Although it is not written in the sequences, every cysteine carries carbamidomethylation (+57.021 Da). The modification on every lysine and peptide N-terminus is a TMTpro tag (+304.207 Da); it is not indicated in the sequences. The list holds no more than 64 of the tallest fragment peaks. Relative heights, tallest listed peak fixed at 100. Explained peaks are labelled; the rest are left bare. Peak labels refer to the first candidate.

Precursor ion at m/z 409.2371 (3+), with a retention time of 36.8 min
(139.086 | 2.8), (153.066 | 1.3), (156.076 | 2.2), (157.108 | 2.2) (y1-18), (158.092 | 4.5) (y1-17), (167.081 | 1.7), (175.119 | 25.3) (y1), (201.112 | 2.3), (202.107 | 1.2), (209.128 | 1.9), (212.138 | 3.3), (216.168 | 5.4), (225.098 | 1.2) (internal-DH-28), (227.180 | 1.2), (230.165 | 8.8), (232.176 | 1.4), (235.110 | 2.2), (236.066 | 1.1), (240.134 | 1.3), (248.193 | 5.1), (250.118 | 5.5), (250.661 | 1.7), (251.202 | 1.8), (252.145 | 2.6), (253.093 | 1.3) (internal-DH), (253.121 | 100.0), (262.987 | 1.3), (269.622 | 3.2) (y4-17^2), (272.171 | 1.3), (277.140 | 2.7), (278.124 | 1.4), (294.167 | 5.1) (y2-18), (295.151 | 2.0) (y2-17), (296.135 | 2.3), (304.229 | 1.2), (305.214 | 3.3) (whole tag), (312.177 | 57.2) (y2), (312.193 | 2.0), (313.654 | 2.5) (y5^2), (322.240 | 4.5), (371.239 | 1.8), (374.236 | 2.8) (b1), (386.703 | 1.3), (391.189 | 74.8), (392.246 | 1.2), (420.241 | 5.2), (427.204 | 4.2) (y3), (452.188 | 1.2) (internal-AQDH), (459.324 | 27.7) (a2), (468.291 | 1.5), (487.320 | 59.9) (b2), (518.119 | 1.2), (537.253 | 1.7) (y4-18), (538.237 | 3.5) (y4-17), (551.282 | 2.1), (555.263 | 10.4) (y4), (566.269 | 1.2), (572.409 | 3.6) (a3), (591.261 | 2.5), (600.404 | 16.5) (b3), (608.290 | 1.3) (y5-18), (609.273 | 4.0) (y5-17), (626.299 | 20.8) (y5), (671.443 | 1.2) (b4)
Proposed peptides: {"S(-h2o)LIAQDHR": "medium, 80%"}
Neutral mass: 1224.689 Da

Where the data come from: The sample comes from Homo sapiens. Recorded for this sample: run type: fraction series; extract: Fe-NTA phosphopeptide enrichment; fraction: 11. Enzyme: trypsin. The mass spectrometer used was Orbitrap Ascend, with HCD as the fragmentation method.